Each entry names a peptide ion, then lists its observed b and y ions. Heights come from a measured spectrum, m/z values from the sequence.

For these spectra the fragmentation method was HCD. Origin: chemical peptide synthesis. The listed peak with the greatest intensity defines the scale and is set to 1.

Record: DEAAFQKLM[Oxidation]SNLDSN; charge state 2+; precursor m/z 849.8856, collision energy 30
133.061:0.37 <y1>
220.093:0.43 <y2>
245.077:0.82 <b2>
316.114:1.00 <b3>
335.120:0.17 <y3>
387.151:0.56 <b4>
448.204:0.09 <y4>
534.219:0.16 <b5>
562.247:0.03 <y5>
626.287:0.02 <b11++>
649.279:0.06 <y6>
662.278:0.08 <b6>
682.829:0.08 <b12++>
790.373:0.04 <b7>
796.314:0.04 <y7>
903.457:0.21 <b8>
909.398:0.03 <y8>
1037.493:0.12 <y9>
1050.492:0.22 <b9>
1137.525:0.04 <b10>
1165.552:0.09 <y10>
1251.567:0.08 <b11>
1312.620:0.11 <y11>
1364.651:0.04 <b12>
1383.657:0.04 <y12>
1479.678:0.08 <b13>

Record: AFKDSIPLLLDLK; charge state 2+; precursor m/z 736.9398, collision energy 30
147.113:0.10 <y1>
219.113:0.07 <b2>
260.197:0.28 <y2>
347.208:0.05 <b3>
375.224:0.12 <y3>
462.235:0.21 <b4>
488.308:0.11 <y4>
506.326:0.03 <y9++>
549.267:0.10 <b5>
601.392:0.08 <y5>
627.887:0.51 <y11++>
662.351:0.25 <b6>
701.421:0.08 <y12++>
714.476:0.03 <y6>
811.529:1.00 <y7>
872.488:0.04 <b8>
924.613:0.10 <y8>
985.572:0.04 <b9>
1011.645:0.24 <y9>
1098.656:0.01 <b10>
1126.672:0.48 <y10>
1213.683:0.07 <b11>
1254.767:0.11 <y11>
1326.767:0.01 <b12>

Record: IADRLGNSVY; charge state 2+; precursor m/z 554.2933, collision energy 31
182.081:1.00 <y1>
185.128:0.49 <b2>
281.150:0.10 <y2>
300.155:0.10 <b3>
370.706:0.07 <b7++>
414.222:0.24 <b8++>
456.257:0.07 <b4>
462.233:0.03 <y8++>
463.756:0.02 <b9++>
482.225:0.02 <y4>
569.341:0.04 <b5>
740.405:0.19 <b7>
808.431:0.02 <y7>
827.437:0.82 <b8>
923.458:0.24 <y8>
926.505:0.40 <b9>
994.495:0.18 <y9>

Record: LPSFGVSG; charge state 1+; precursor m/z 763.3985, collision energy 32
163.071:0.23 <y2>
211.144:0.61 <b2>
262.140:0.08 <y3>
298.176:0.70 <b3>
319.161:0.06 <y4>
445.245:0.33 <b4>
466.230:0.32 <y5>
502.266:0.49 <b5>
553.262:0.07 <y6>
601.334:0.74 <b6>
650.314:1.00 <y7>
688.366:0.21 <b7>

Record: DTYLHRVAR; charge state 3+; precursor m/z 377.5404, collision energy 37
175.119:0.48 <y1>
217.082:0.08 <b2>
246.156:0.11 <y2>
251.166:0.09 <y4++>
319.696:0.81 <y5++>
345.224:0.33 <y3>
376.238:1.00 <y6++>
457.770:0.64 <y7++>
501.326:0.03 <y4>
508.293:0.07 <y8++>
638.385:0.02 <y5>

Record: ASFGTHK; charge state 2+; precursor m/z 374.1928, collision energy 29
147.113:0.15 <y1>
159.076:0.40 <b2>
284.172:0.41 <y2>
295.158:0.35 <y5++>
338.674:0.30 <y6++>
385.219:0.11 <y3>
442.241:1.00 <y4>
589.309:0.87 <y5>
676.341:0.44 <y6>

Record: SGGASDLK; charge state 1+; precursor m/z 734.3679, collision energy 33
147.113:0.52 <y1>
202.082:0.53 <b3>
260.197:1.00 <y2>
273.119:0.66 <b4>
360.151:0.18 <b5>
375.224:0.35 <y3>
462.256:0.30 <y4>
475.178:0.84 <b6>
588.262:0.19 <b7>
590.314:0.20 <y6>
647.336:0.16 <y7>

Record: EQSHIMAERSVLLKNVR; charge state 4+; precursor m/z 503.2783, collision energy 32
175.119:0.22 <y1>
258.108:0.07 <b2>
258.666:0.14 <y4++>
274.187:0.14 <y2>
315.208:0.09 <y5++>
362.237:0.03 <y9+++>
371.750:0.02 <y6++>
388.230:1.00 <y3>
405.251:0.01 <y10+++>
428.930:0.04 <y11+++>
472.610:0.22 <y12+++>
482.199:0.04 <b4>
510.305:0.22 <y13+++>
516.325:0.66 <y4>
542.851:0.03 <y9++>
555.991:0.37 <y14+++>
585.002:0.64 <y15+++>
595.283:0.02 <b5>
607.372:0.05 <y10++>
627.688:0.04 <y16+++>
629.409:0.21 <y5>
634.806:0.09 <b11++>
642.891:0.29 <y11++>
691.348:0.11 <b12++>
708.411:0.58 <y12++>
742.493:0.04 <y6>
747.890:0.03 <b13++>
764.953:0.46 <y13++>
928.594:0.01 <y8>

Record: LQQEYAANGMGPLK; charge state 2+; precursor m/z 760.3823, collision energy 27
147.113:0.07 <y1>
242.150:0.73 <b2>
357.250:0.08 <y3>
370.208:0.22 <b3>
414.271:0.27 <y4>
499.251:0.18 <b4>
511.260:0.03 <y10++>
545.312:0.07 <y5>
602.333:0.17 <y6>
639.811:0.14 <y12++>
662.314:0.08 <b5>
703.840:0.05 <y13++>
716.376:0.27 <y7>
733.352:0.06 <b6>
787.413:0.52 <y8>
858.450:0.68 <y9>
1021.514:0.74 <y10>
1150.556:0.57 <y11>
1278.615:1.00 <y12>

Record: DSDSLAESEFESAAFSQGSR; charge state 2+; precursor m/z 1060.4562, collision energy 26
175.119:0.07 <y1>
262.151:0.05 <y2>
319.172:0.21 <y3>
405.125:0.18 <b4>
447.231:0.07 <y4>
518.209:0.19 <b5>
534.263:0.58 <y5>
589.246:0.31 <b6>
681.331:0.53 <y6>
718.289:0.17 <b7>
752.369:0.56 <y7>
805.321:0.12 <b8>
823.406:0.33 <y8>
910.438:0.66 <y9>
934.364:0.07 <b9>
1039.480:0.60 <y10>
1081.432:0.06 <b10>
1186.549:0.76 <y11>
1315.591:0.36 <y12>
1402.623:1.00 <y13>
1531.666:0.68 <y14>
1602.703:0.64 <y15>

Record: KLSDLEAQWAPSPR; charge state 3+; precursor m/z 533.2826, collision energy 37
175.119:0.05 <y1>
228.632:0.15 <y4++>
242.186:0.02 <b2>
272.172:0.10 <y2>
329.218:0.01 <b3>
359.204:0.08 <y3>
379.208:0.01 <b7++>
444.245:0.05 <b4>
456.257:1.00 <y4>
527.294:0.29 <y5>
536.277:0.01 <b9++>
557.329:0.07 <b5>
686.372:0.15 <b6>
713.373:0.23 <y6>
757.409:0.07 <b7>
841.432:0.02 <y7>
885.468:0.14 <b8>

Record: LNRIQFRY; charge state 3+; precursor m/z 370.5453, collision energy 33
182.081:0.12 <y1>
338.182:0.05 <y2>
384.235:0.12 <b3>
441.751:0.11 <y6++>
464.777:0.02 <b7++>
485.251:0.16 <y3>
498.772:1.00 <y7++>
613.309:0.19 <y4>
726.393:0.13 <y5>

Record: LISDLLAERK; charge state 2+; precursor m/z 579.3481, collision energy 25
147.113:0.05 <y1>
227.175:0.35 <b2>
303.214:0.11 <y2>
314.207:0.05 <b3>
365.235:0.04 <y6++>
422.748:0.01 <y7++>
429.234:0.18 <b4>
432.257:0.06 <y3>
466.264:0.51 <y8++>
503.294:0.21 <y4>
506.295:0.03 <b9++>
522.806:0.15 <y9++>
542.318:0.13 <b5>
616.378:0.26 <y5>
655.403:0.04 <b6>
726.440:0.01 <b7>
729.462:0.19 <y6>
844.489:0.09 <y7>
855.482:0.03 <b8>
931.521:1.00 <y8>
1011.583:0.05 <b9>
1044.605:0.03 <y9>